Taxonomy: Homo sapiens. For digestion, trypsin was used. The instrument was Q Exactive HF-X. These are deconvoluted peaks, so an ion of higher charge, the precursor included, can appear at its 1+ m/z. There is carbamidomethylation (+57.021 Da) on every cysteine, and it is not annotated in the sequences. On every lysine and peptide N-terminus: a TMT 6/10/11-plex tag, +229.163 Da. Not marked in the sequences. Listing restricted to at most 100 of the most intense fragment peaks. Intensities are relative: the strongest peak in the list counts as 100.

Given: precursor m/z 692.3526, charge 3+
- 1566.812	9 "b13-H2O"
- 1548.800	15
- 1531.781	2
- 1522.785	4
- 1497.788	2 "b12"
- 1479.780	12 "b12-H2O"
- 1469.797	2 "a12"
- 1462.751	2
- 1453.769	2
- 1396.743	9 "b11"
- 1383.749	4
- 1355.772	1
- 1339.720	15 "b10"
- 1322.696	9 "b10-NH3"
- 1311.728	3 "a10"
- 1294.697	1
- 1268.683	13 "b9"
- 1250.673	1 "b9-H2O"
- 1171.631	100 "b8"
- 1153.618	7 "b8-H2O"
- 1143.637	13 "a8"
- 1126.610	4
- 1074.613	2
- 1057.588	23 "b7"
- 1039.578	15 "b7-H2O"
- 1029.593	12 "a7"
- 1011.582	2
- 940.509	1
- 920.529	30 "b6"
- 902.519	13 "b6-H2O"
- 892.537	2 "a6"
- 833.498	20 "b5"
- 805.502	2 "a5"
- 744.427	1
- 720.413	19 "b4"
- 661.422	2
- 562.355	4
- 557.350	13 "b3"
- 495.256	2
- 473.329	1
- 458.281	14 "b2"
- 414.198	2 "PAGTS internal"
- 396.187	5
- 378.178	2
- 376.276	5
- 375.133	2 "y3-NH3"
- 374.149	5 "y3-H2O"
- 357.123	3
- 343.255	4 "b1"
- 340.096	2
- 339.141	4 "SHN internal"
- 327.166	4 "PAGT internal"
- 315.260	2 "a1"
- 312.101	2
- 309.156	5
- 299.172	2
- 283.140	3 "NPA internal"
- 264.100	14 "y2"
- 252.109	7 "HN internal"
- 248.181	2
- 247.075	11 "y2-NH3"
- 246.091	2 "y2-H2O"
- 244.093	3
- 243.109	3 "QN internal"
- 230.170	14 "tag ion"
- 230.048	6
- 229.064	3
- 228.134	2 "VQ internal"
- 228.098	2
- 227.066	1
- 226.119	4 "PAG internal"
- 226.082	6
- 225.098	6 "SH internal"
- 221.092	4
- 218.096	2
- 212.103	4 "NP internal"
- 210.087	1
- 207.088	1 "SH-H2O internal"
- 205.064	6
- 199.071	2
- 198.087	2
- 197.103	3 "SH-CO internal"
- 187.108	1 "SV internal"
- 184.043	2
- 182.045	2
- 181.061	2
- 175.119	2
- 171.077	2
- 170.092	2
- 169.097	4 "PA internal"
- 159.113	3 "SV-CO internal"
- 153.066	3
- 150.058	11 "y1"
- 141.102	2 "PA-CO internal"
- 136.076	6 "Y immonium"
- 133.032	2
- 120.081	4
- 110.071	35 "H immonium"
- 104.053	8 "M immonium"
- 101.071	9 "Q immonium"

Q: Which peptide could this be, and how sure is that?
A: {"LDVYLSHNPAGTSVQNM": "99%"}

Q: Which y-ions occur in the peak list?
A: y1 and y2.

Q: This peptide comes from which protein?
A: Gastric triacylglycerol lipase (LIPF, P07098), residues 275 to 291 (other genes whose proteins hold it: 1).

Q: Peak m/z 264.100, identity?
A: The peak at m/z 264.100 is y2: the last 2 residues (NM), charge 1+.